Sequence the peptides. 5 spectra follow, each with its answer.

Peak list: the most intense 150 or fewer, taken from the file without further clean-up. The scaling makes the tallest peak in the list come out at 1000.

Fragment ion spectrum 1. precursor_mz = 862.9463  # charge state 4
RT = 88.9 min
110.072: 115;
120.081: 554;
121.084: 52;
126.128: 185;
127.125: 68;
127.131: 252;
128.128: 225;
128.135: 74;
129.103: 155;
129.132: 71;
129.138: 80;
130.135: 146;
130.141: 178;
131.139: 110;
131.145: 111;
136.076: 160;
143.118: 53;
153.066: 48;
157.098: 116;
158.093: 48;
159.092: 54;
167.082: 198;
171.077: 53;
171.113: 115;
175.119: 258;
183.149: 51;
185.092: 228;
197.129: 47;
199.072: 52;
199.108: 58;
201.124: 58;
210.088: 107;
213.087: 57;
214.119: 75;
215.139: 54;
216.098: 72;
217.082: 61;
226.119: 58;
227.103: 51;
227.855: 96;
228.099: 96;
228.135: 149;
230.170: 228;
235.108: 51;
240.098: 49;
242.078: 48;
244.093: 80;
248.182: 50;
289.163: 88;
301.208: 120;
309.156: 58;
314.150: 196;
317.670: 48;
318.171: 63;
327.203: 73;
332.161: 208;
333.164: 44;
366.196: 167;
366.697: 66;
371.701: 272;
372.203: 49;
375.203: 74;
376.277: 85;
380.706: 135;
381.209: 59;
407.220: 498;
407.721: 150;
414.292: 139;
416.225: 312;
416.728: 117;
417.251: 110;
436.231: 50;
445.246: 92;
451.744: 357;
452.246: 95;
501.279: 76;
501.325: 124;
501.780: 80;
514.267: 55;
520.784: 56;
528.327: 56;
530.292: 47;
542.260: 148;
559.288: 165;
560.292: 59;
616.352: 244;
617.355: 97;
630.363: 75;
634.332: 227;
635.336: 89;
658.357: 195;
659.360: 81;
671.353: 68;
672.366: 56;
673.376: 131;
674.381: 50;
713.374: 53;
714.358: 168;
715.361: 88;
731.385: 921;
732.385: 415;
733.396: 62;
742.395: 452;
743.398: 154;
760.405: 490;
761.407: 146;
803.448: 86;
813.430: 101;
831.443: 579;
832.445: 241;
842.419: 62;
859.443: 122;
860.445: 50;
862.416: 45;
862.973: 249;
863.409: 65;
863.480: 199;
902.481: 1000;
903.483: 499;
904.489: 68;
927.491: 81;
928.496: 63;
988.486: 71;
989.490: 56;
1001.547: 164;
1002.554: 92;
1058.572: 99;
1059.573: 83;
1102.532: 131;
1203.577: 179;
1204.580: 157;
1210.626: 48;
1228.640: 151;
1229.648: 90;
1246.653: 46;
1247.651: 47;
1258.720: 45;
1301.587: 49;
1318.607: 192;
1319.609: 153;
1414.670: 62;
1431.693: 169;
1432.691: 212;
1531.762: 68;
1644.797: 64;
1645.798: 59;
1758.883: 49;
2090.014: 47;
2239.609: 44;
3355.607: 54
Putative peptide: [TMT6plex]-ALSDGSAAVGSTIPSFLNVIDTNEQPPTFNR with an M+1 precursor (confidence 0.99)
Elemental formula: C148[13C]4H240N39[15N]O51
Protein's organism: Drosophila melanogaster
Stretches of unproven order: S11-T12, I13-L17, N18-V19, P27-T28
Peak identities: 902.481 is b8 | 731.385 is y6 | 831.443 is b7 | 120.081 is immonium F | 903.483 is b8 M+1 | 760.405 is b6 | 742.395 is b6-H2O | 732.385 is y6 M+1 | 175.119 is y1 | 127.131 is tag reporter | 616.352 is b4 | 832.445 is b7 M+1 | 185.092 is int PS | 230.170 is intact tag | 634.332 is y5 | 128.128 is tag reporter | 1432.691 is y12 M+1 | 332.161 is int PSF | 167.082 is int PS-H2O | 314.150 is int PSF-H2O | 658.357 is int PSFLNV | 1318.607 is y11 | 126.128 is tag reporter | 1203.577 is y10 | 130.141 is tag reporter | 1431.693 is y12 | 714.358 is y6-NH3 | 366.196 is y6^2 | 559.288 is int PSFLN | 1001.547 is b9 | 1204.580 is y10 M+1 | 129.103 is int VG-CO | 743.398 is b6-H2O M+1 | 1319.609 is y11 M+1 | 1228.640 is b12-H2O | 228.135 is int LN | 130.135 is tag reporter | 761.407 is b6 M+1 | 414.292 is b2 | 673.376 is b5 | 1102.532 is y9 | 501.325 is b3 | 859.443 is y7 | 301.208 is b1 | 157.098 is int VG | 171.113 is int AV | 131.145 is tag reporter | 131.139 is tag reporter | 813.430 is b7-H2O | 1058.572 is b10 | 617.355 is b4 M+1 | 445.246 is int IPSF | 1002.554 is b9 M+1 | 1229.648 is b12-H2O M+1 | 635.336 is y5 M+1 | 715.361 is y6-NH3 M+1 | 289.163 is y2 | 803.448 is a7 | 1059.573 is b10 M+1 | 659.360 is int PSFLNV M+1 | 244.093 is int NE | 129.138 is tag reporter | 214.119 is int NV | 128.135 is tag reporter | 375.203 is int FLN | 327.203 is int LNV | 216.098 is int TN | 988.486 is y8 | 129.132 is tag reporter | 904.489 is b8 M+2 | 127.125 is tag reporter | 366.697 is y6^2 M+1 | 1644.797 is y14 | 318.171 is y5^2 M+1 | 1414.670 is y12-NH3 | 842.419 is y7-NH3 | 217.082 is int DT | 1645.798 is y14 M+1 | 560.292 is int PSFLN M+1 | 226.119 is int QP | 309.156 is y5-NH3^2 | 201.124 is int LS | 199.108 is int PT | 989.490 is y8 M+1 | 215.139 is int TI | 713.374 is y6-H2O | 143.118 is int AV-CO | 121.084 is immonium F M+1 | 199.072 is int DT-H2O | 235.108 is int SF | 674.381 is b5 M+1 | 436.231 is y3 | 860.445 is y7 M+1 | 1301.587 is y11-NH3 | 158.093 is y1-NH3 | 317.670 is y5^2 | 1247.651 is b12 M+1 | 197.129 is int TI-H2O | 1246.653 is b12 | 333.164 is int PSF M+1

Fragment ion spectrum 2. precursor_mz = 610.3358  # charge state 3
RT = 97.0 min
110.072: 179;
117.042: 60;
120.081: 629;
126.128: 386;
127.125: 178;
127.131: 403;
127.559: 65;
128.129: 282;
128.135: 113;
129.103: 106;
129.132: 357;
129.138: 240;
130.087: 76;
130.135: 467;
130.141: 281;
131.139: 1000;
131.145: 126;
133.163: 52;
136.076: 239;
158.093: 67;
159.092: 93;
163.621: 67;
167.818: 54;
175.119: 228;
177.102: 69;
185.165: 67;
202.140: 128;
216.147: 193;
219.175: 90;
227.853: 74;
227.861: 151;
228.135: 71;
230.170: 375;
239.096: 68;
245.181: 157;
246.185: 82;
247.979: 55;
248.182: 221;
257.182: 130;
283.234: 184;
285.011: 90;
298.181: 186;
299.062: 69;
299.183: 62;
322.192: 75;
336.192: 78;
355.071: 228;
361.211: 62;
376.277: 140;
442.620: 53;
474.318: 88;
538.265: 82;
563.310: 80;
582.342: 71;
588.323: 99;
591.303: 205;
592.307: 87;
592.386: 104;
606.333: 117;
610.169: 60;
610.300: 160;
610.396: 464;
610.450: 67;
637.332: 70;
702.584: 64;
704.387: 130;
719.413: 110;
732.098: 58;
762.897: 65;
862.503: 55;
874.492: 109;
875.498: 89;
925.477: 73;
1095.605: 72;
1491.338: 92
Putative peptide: [TMT6plex]-MTELLGLGFVDTFR with an M+1 precursor (confidence 0.99)
Elemental formula: C81[13C]4H135N18[15N]O23S
Protein's organism: Drosophila melanogaster
Stretches of unproven order: T2-E3, L5-G6, L7-F9, D11-T12
Peak identities: 131.139 is tag reporter | 120.081 is immonium F | 130.135 is tag reporter | 127.131 is tag reporter | 126.128 is tag reporter | 230.170 is intact tag | 129.132 is tag reporter | 128.129 is tag reporter | 130.141 is tag reporter | 129.138 is tag reporter | 175.119 is y1 | 591.303 is b3 | 127.125 is tag reporter | 704.387 is b4 | 131.145 is tag reporter | 128.135 is tag reporter | 874.492 is b6 | 875.498 is b6 M+1 | 592.307 is b3 M+1 | 538.265 is y4 | 563.310 is a3 | 322.192 is y2 | 228.135 is int GLG | 637.332 is y5 | 158.093 is y1-NH3 | 361.211 is b1

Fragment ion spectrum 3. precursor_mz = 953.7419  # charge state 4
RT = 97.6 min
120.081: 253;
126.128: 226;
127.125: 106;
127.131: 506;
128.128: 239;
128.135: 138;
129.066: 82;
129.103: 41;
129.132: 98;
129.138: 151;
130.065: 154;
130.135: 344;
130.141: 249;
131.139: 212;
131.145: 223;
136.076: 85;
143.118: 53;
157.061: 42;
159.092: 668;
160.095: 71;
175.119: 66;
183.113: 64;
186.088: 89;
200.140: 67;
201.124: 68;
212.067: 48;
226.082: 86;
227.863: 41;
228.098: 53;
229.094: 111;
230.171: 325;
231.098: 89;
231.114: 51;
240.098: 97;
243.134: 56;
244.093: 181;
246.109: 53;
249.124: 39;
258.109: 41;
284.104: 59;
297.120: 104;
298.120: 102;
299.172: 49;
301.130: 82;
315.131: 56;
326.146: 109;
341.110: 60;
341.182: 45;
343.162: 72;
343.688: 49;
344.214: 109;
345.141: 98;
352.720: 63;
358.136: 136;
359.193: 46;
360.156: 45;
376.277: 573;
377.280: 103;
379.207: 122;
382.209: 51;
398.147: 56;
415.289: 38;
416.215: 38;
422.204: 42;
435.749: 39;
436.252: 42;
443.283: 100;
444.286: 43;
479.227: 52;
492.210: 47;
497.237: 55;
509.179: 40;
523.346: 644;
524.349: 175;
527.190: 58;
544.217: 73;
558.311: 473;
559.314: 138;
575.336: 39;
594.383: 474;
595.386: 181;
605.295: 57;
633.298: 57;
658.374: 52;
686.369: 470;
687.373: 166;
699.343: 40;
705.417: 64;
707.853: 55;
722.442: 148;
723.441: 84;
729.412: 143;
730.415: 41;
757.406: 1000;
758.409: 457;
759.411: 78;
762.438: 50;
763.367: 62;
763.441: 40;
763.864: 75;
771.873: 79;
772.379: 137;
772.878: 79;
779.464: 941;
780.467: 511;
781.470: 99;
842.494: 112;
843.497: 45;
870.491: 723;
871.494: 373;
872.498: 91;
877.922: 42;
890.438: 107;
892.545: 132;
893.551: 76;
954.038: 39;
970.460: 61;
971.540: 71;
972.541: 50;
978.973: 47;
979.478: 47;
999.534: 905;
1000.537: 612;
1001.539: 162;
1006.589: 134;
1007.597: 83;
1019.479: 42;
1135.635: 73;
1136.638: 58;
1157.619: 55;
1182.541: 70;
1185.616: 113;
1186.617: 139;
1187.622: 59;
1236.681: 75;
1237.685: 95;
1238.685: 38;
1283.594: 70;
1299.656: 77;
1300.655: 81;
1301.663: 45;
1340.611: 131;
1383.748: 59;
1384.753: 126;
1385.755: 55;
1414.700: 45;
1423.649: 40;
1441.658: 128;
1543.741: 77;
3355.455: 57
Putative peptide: [TMT6plex]-NVDQAIEWNNEVEQGLSSAIFTENIGQAFK[TMT6plex] with an M+2 precursor (confidence 0.85); or [TMT6plex]-NVDQAIEWNN[Deamidated]EVEQGLSSAIFTENIGQAFK[TMT6plex] with an M+1 precursor (confidence 0.10)
Elemental formula: C163[13C]8H263N41[15N]2O55
Protein's organism: Drosophila melanogaster
Stretches of unproven order: N10-I20
Peak identities (first sequence): 757.406 is b5 | 779.464 is y5 | 999.534 is b7 | 870.491 is b6 | 159.092 is immonium W | 523.346 is y2 | 1000.537 is b7 M+1 | 376.277 is y1 | 780.467 is y5 M+1 | 127.131 is tag reporter | 594.383 is y3 | 558.311 is b3 | 686.369 is b4 | 758.409 is b5 M+1 | 871.494 is b6 M+1 | 130.135 is tag reporter | 230.171 is intact tag | 120.081 is immonium F | 130.141 is tag reporter | 128.128 is tag reporter | 126.128 is tag reporter | 131.145 is tag reporter | 131.139 is tag reporter | 244.093 is int DQ | 595.386 is y3 M+1 | 524.349 is y2 M+1 | 687.373 is b4 M+1 | 1001.539 is b7 M+2 | 129.138 is tag reporter | 722.442 is y4 | 729.412 is a5 | 1186.617 is b8 M+1 | 559.314 is b3 M+1 | 128.135 is tag reporter | 358.136 is int NNE | 1006.589 is y7 | 892.545 is y6 | 1384.753 is y10 M+1 | 1185.616 is b8 | 842.494 is a6 | 229.094 is int NN | 344.214 is b1 | 127.125 is tag reporter | 377.280 is y1 M+1 | 443.283 is b2 | 781.470 is y5 M+2 | 129.132 is tag reporter | 345.141 is int TEN | 240.098 is int EQ-H2O | 1237.685 is y9 M+1 | 872.498 is b6 M+2 | 231.098 is int TE | 186.088 is int QG | 723.441 is y4 M+1 | 1007.597 is y7 M+1 | 301.130 is int WN | 1300.655 is b9 M+1 | 759.411 is b5 M+2 | 1299.656 is b9 | 893.551 is y6 M+1 | 1236.681 is y9 | 1135.635 is y8 | 544.217 is int EWNN | 343.162 is int VDQ | 971.540 is a7 | 160.095 is immonium W M+1 | 201.124 is int LS | 183.113 is int LS-H2O | 705.417 is y4-NH3 | 1383.748 is y10 | 1187.622 is b8 M+2 | 1136.638 is y8 M+1 | 243.134 is int IE | 315.131 is int DQA | 1385.755 is y10 M+2 | 1157.619 is a8 | 228.098 is int SSA-H2O | 246.109 is int SSA | 658.374 is a4 | 231.114 is int FT-H2O | 762.438 is y5-NH3 | 972.541 is a7 M+1 | 299.172 is int QGL | 492.210 is int FTEN | 359.193 is int LSSA | 1301.663 is b9 M+2 | 843.497 is a6 M+1 | 444.286 is b2 M+1 | 258.109 is int EQ | 730.415 is a5 M+1 | 763.441 is y5-NH3 M+1 | 249.124 is int FT | 1238.685 is y9 M+2 | 415.289 is a2

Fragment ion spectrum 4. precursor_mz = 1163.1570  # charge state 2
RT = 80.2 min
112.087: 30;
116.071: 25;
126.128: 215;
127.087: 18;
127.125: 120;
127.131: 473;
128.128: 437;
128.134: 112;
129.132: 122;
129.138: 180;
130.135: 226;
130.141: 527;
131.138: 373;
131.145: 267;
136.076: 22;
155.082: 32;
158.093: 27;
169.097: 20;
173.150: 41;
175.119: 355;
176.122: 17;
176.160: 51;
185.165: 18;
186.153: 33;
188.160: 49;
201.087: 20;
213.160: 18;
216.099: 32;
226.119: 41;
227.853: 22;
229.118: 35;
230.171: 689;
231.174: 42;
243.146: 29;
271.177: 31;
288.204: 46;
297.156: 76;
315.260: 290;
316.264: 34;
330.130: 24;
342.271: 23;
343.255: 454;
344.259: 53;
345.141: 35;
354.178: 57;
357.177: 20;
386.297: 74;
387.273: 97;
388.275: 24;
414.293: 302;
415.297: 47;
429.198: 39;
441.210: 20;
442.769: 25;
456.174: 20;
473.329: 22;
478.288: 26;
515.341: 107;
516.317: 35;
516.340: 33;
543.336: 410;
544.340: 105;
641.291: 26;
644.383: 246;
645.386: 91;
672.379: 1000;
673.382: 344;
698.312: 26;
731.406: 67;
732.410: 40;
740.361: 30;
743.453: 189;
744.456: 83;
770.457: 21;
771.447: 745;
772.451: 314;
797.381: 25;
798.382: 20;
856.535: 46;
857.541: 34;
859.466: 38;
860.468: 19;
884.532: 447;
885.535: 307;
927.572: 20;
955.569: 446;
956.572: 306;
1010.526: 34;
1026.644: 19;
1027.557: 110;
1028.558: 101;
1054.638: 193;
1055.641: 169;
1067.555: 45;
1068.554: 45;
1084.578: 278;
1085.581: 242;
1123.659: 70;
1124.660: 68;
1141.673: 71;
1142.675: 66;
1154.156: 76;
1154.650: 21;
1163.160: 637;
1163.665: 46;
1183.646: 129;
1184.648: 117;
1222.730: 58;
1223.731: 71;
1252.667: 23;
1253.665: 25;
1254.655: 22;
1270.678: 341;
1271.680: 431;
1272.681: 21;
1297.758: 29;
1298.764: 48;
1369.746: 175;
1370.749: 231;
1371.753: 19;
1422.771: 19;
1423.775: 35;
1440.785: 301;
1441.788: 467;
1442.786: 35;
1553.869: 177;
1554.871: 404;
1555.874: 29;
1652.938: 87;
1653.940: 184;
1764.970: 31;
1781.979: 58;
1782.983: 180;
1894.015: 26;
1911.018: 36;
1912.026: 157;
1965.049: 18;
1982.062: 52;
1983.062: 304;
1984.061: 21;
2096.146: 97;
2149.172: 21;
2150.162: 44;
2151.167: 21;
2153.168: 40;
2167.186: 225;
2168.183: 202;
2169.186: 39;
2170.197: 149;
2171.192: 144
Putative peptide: [TMT6plex]-LAEEVIAVSVGPAQSQEVIR with an M+1 precursor (confidence 0.99)
Elemental formula: C99[13C]4H175N26[15N]O33
Protein's organism: Drosophila melanogaster
Stretches of unproven order: P12-A13, S15-Q16
Peak identities: 672.379 is b4 | 771.447 is b5 | 230.171 is intact tag | 130.141 is tag reporter | 127.131 is tag reporter | 1441.788 is y14 M+1 | 343.255 is b1 | 884.532 is b6 | 955.569 is b7 | 128.128 is tag reporter | 1271.680 is y12 M+1 | 543.336 is b3 | 1554.871 is y15 M+1 | 131.138 is tag reporter | 175.119 is y1 | 673.382 is b4 M+1 | 1270.678 is y12 | 772.451 is b5 M+1 | 885.535 is b6 M+1 | 956.572 is b7 M+1 | 1983.062 is y19 M+1 | 414.293 is b2 | 1440.785 is y14 | 315.260 is a1 | 1084.578 is y10 | 131.145 is tag reporter | 644.383 is a4 | 1085.581 is y10 M+1 | 1370.749 is y13 M+1 | 130.135 is tag reporter | 126.128 is tag reporter | 1054.638 is b8 | 743.453 is a5 | 1653.940 is y16 M+1 | 129.138 is tag reporter | 1782.983 is y17 M+1 | 1553.869 is y15 | 1369.746 is y13 | 1055.641 is b8 M+1 | 1912.026 is y18 M+1 | 1183.646 is y11 | 129.132 is tag reporter | 127.125 is tag reporter | 1184.648 is y11 M+1 | 128.134 is tag reporter | 1027.557 is y9 | 515.341 is a3 | 544.340 is b3 M+1 | 1028.558 is y9 M+1 | 387.273 is y3 | 645.386 is a4 M+1 | 1652.938 is y16 | 744.456 is a5 M+1 | 297.156 is int PAQ | 386.297 is a2 | 1223.731 is b10-H2O M+1 | 1141.673 is b9 | 1123.659 is b9-H2O | 1124.660 is b9-H2O M+1 | 731.406 is y6 | 1142.675 is b9 M+1 | 1222.730 is b10-H2O | 1781.979 is y17 | 354.178 is int GPAQ | 344.259 is b1 M+1 | 1982.062 is y19 | 1298.764 is b11 M+1 | 415.297 is b2 M+1 | 856.535 is a6 | 288.204 is y2 | 1068.554 is y10-NH3 M+1 | 1067.555 is y10-NH3 | 231.174 is intact tag M+1 | 226.119 is int GPA | 732.410 is y6 M+1 | 429.198 is int AEEV | 859.466 is y7 | 1911.018 is y18 | 345.141 is int SQE | 1423.775 is y14-H2O M+1 | 516.317 is y4 | 1442.786 is y14 M+2 | 229.118 is int EV | 316.264 is a1 M+1 | 857.541 is a6 M+1 | 1010.526 is y9-NH3 | 516.340 is a3 M+1 | 155.082 is int GP | 216.099 is int QS | 271.177 is y2-NH3 | 1764.970 is y17-NH3 | 112.087 is immonium R-NH3 | 1555.874 is y15 M+2 | 1297.758 is b11 | 158.093 is y1-NH3 | 641.291 is int PAQSQE | 1253.665 is y12-H2O M+1 | 388.275 is y3 M+1 | 330.130 is int AEE | 1252.667 is y12-H2O | 1984.061 is y19 M+2 | 1272.681 is y12 M+2 | 927.572 is a7 | 169.097 is int PA | 357.177 is int QEV | 201.087 is int AE | 1371.753 is y13 M+2 | 1026.644 is a8 | 1422.771 is y14-H2O | 860.468 is y7 M+1 | 185.165 is int VI-CO | 1965.049 is y19-NH3 | 127.087 is int GP-CO | 213.160 is int VI | 176.122 is y1 M+1

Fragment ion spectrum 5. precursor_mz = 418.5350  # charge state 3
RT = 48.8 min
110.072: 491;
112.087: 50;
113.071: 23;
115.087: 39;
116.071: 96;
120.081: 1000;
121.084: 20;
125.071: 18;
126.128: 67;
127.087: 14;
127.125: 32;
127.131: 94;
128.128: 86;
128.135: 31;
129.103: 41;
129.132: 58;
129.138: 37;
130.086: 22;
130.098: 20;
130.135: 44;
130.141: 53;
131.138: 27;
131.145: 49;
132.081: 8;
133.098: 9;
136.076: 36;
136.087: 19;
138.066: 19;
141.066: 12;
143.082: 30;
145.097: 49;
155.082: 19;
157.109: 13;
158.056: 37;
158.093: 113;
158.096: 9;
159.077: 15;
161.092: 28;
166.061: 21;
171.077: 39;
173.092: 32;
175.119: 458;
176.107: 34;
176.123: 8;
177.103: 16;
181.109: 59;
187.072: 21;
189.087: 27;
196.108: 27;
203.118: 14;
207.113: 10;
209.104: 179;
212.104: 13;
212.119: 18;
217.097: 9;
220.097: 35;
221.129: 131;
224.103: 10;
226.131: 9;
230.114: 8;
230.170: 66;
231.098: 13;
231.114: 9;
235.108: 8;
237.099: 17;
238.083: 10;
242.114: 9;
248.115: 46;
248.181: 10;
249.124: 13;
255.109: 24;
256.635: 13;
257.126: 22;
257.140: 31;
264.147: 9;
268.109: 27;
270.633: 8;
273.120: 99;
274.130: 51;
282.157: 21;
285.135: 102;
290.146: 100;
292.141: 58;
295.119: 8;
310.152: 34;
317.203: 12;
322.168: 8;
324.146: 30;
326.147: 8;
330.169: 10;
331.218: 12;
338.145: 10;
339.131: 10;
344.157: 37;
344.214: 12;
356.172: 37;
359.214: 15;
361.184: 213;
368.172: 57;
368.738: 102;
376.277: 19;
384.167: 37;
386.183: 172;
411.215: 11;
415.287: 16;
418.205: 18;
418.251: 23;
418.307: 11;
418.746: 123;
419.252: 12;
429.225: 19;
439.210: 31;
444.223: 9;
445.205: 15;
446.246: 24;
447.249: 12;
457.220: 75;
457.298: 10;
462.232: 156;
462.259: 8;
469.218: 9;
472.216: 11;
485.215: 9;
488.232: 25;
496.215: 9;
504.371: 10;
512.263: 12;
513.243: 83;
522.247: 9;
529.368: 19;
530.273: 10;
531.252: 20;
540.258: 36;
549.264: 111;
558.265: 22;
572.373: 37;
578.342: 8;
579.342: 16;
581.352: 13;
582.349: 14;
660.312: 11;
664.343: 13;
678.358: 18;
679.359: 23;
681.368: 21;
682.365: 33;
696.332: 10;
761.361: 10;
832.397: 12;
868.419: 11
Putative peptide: TFHATFSTADR (confidence 0.99)
Elemental formula: C55H80N16O18
Protein's organism: Drosophila melanogaster
Stretches of unproven order: T1-F2
Peak identities: 120.081 is immonium F | 110.072 is immonium H | 175.119 is y1 | 361.184 is y3 | 209.104 is int HA | 386.183 is b3 | 462.232 is y4 | 221.129 is a2 | 158.093 is y1-NH3 | 549.264 is y5 | 285.135 is int FH | 290.146 is y2 | 273.120 is y2-NH3 | 127.131 is tag reporter | 128.128 is tag reporter | 457.220 is b4 | 126.128 is tag reporter | 181.109 is int HA-CO | 292.141 is int HAT-H2O | 129.132 is tag reporter | 368.172 is b3-H2O | 130.141 is tag reporter | 112.087 is immonium R-NH3 | 131.145 is tag reporter | 145.097 is int AT-CO | 130.135 is tag reporter | 171.077 is int ST-H2O | 129.138 is tag reporter | 356.172 is int FHA | 344.157 is y3-NH3 | 540.258 is b5-H2O | 310.152 is int HAT | 127.125 is tag reporter | 173.092 is int AT | 439.210 is b4-H2O | 257.140 is int FH-CO | 128.135 is tag reporter | 161.092 is int ST-CO | 189.087 is int ST | 131.138 is tag reporter | 558.265 is b5 | 187.072 is int AD | 121.084 is immonium F M+1 | 531.252 is y5-H2O | 429.225 is a4 | 155.082 is int AT-H2O | 159.077 is int AD-CO | 445.205 is y4-NH3 | 249.124 is b2 | 157.109 is y1-H2O | 868.419 is y8 | 207.113 is int FS-CO | 530.273 is a5 | 696.332 is y6 | 217.097 is int FS-H2O | 444.223 is y4-H2O | 231.114 is b2-H2O | 235.108 is int FS | 176.123 is y1 M+1 | 270.633 is b5-H2O^2

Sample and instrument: Taxonomy: Drosophila melanogaster. Experimental condition: extract: iPOND streptavidin pull-down of EdU-labelled nascent chromatin; multiplexed conditions: EdU pulse and thymidine chase replicates. enzyme=trypsin. Peptides were fragmented with HCD.